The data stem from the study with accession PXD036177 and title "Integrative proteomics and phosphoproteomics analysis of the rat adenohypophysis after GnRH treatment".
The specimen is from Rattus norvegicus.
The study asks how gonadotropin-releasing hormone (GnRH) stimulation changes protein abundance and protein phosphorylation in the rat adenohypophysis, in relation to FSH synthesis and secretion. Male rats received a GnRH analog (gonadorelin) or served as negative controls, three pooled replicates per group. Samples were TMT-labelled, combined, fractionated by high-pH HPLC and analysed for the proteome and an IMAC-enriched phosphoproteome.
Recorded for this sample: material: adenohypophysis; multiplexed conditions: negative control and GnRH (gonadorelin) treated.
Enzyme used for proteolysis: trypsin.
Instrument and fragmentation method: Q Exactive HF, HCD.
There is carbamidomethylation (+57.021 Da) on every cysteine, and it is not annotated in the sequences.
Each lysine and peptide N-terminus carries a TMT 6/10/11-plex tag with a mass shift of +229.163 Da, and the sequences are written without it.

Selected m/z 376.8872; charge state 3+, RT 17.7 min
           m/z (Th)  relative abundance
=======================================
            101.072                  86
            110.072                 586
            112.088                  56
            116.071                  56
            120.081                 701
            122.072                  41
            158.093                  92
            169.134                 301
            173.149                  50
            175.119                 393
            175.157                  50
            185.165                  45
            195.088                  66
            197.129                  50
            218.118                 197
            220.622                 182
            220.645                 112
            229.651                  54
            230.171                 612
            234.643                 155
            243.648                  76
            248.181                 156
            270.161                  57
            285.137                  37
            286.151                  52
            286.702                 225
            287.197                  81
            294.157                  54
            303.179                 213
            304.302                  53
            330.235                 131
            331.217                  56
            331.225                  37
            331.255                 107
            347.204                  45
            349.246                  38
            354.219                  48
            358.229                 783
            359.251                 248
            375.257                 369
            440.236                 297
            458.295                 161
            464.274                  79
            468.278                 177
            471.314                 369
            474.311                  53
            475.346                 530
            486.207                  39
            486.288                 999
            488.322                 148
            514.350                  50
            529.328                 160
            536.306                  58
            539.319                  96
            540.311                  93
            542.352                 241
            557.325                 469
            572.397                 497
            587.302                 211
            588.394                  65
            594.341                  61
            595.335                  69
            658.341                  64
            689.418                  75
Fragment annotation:
101.072 → immonium Q
110.072 → immonium H
112.088 → immonium R-NH3
120.081 → immonium F
158.093 → y_1-NH3+
175.119 → y_1+
220.622 → y_3++
230.171 → intact tag
286.151 → y_2-NH3+
294.157 → y_4++
303.179 → y_2+
330.235 → a_1+
358.229 → b_1+
440.236 → y_3+
471.314 → b_2+
514.350 → a_3+
542.352 → b_3+
587.302 → y_4+
658.341 → y_5+
689.418 → b_4+
Peptide call: QLAFHQR
Certainty: very strong
Alternatives: none
Mods: only the fixed ones | Chemical formula: C48[13C]4H82N15[15N]O12 | Theoretical neutral mass: 1127.6403 Da | Explained intensity: 44% | Bond coverage: 6 of 6 | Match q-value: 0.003 | Protein match: 26S proteasome non-ATPase regulatory subunit 3 (Psmd3, A6HIT6) | Organism: Rattus norvegicus | Neutral mass: 1127.640 Da | Order taken from the database: none